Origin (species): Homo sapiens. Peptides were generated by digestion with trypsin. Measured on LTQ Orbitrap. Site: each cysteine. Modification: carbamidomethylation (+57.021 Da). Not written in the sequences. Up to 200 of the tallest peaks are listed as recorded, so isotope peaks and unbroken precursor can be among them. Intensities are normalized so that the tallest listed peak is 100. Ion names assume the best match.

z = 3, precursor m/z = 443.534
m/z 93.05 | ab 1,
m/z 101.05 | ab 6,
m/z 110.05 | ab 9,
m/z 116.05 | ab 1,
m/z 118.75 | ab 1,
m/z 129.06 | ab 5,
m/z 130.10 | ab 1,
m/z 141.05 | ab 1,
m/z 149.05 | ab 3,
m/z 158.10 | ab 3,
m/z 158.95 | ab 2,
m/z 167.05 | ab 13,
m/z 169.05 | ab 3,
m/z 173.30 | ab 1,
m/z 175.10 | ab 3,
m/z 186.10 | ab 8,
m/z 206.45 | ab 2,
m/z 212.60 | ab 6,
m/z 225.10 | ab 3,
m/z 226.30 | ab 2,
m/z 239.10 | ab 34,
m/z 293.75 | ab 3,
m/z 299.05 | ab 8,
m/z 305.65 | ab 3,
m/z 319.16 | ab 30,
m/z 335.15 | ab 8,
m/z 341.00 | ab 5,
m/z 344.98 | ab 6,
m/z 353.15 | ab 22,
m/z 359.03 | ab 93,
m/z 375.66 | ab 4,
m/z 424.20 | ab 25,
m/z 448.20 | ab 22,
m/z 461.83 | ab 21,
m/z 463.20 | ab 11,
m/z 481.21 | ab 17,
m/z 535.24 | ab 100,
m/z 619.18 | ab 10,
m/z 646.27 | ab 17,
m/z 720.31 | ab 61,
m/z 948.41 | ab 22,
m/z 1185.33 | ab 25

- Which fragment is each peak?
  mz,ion
319.16,y3 +GSR
448.20,y4 +E
535.24,y5 +S
720.31,y7 +GQ
225.10,b2 +HS
353.15,b3 +Q
424.20,b4 +A
212.60,b4^2
481.21,b5 +G
646.27,y6-NH3
335.15,b3-H2O
463.20,b5-H2O

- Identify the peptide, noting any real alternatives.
  HSQAGQGQSEGSR (firm)

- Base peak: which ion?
  m/z 535.24, ion y5, the last 5 residues (SEGSR), charge 1+.

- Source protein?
  Filaggrin (FLG, P20930), residues 925 to 937.

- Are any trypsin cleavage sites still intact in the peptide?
  It has none.

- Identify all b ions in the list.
  b2, b3, b4 and b5.